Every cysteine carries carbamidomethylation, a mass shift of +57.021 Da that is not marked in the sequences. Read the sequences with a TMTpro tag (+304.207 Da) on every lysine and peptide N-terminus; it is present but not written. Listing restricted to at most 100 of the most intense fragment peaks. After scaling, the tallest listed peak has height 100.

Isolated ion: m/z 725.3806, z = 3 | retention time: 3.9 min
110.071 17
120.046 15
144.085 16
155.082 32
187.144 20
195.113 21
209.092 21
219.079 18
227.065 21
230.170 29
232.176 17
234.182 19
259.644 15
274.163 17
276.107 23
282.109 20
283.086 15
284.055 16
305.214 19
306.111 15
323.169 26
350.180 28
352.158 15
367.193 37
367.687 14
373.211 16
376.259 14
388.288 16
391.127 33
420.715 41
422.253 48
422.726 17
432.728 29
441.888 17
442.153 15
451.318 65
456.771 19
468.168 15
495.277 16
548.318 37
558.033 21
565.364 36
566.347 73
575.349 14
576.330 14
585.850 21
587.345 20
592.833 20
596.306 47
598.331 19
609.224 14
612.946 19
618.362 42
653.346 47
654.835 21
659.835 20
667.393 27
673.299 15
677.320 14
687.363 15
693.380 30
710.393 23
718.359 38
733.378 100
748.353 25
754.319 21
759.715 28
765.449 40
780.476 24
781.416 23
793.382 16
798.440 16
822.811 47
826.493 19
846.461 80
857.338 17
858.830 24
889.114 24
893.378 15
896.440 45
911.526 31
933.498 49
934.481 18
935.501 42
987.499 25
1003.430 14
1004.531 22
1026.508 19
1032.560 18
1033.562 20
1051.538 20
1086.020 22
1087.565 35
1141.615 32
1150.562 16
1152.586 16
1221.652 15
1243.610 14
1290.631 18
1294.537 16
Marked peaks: {"intact tag": 305.214, "y1": 451.318, "y2": 566.347, "b4": 733.378, "y4": 780.476, "b5": 846.461, "b6": 933.498, "b7-NH3": 987.499, "b7": 1004.531, "precursor 2+": 1087.565, "y7-H2O": 1152.586}
Putative IDs:
1. QNADISAM[+15.9949]QDTIN[+0.9840]K [0.98]
Molecular formula: C78[13C]14H154N20[15N]4O33S
Monoisotopic mass: 2173.1182 Da
Mass error: +0.8 ppm
Explained intensity: 20%
From protein: Neurofilament light polypeptide (NEFL, P07196)
Position in protein: 340-353

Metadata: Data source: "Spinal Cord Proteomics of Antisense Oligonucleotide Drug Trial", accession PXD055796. The analysed material came from Homo sapiens. Cleaved with trypsin. Fragmentation: HCD; instrument: Orbitrap Astral.